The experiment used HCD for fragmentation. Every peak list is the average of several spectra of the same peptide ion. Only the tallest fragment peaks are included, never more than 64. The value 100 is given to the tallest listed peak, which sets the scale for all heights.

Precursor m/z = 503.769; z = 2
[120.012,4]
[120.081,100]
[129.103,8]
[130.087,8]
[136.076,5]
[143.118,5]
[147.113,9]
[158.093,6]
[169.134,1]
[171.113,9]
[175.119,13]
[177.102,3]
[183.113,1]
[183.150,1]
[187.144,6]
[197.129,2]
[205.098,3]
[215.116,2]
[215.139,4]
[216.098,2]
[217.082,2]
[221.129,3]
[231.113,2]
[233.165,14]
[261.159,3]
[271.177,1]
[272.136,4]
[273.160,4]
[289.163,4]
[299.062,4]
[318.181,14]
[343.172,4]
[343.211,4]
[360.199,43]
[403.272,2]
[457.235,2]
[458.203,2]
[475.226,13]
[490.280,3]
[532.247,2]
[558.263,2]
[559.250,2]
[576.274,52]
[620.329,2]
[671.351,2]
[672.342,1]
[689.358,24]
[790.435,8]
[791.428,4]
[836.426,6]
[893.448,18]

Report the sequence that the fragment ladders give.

The precursor, m/z 503.769 with charge state 2+, has neutral mass 1005.523 Da.

y ladder (C-terminus first), start = water + proton (19.018):
y1 175.119: +156.101 = R
y ion 289.163: +114.044 = maybe N, or G + G
y ion 360.199: +71.036 = A
y ion 475.226: +115.027 = D
y ion 576.274: +101.048 = T
y ion 689.358: +113.084 = L/I
y ion 836.426: +147.068 = F
y ion 893.448: +57.022 = G
From the end of the y ladder to the whole peptide (MH+): 113.08 = L/I

Stepping through the b ions from the N-terminus, beginning from a proton (1.007):
b2 171.113: +170.106 = perhaps A + V, or G + L/I (order unknown)
b3 318.181: +147.068 = F

What the steps support is LGFLTDA[gap 114.044]R; they leave the rest open. L is written for L/I.

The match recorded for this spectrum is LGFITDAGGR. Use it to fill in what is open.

GG weighs 114.043, for the gap of 114.044.
Peptide mass: 1005.524 Da (calculated).

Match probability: 99%
Marked peaks:
* 120.081 = immonium F
* 143.118 = a2+
* 158.093 = y1-NH3+
* 171.113 = b2+
* 175.119 = y1+
* 177.102 = int(GF-CO)
* 187.144 = int(IT-CO)
* 197.129 = int(IT-H2O)
* 205.098 = int(GF)
* 215.116 = y2-NH3+
* 215.139 = int(IT)
* 217.082 = int(TD)
* 233.165 = int(FI-CO)
* 261.159 = int(FI)
* 272.136 = y3-NH3+
* 289.163 = y3+
* 318.181 = b3+
* 343.172 = y4-NH3+
* 360.199 = y4+
* 458.203 = y5-NH3+
* 475.226 = y5+
* 558.263 = y6-H2O+
* 559.250 = y6-NH3+
* 576.274 = y6+
* 671.351 = y7-H2O+
* 672.342 = y7-H2O+ M+1
* 689.358 = y7+
* 836.426 = y8+
* 893.448 = y9+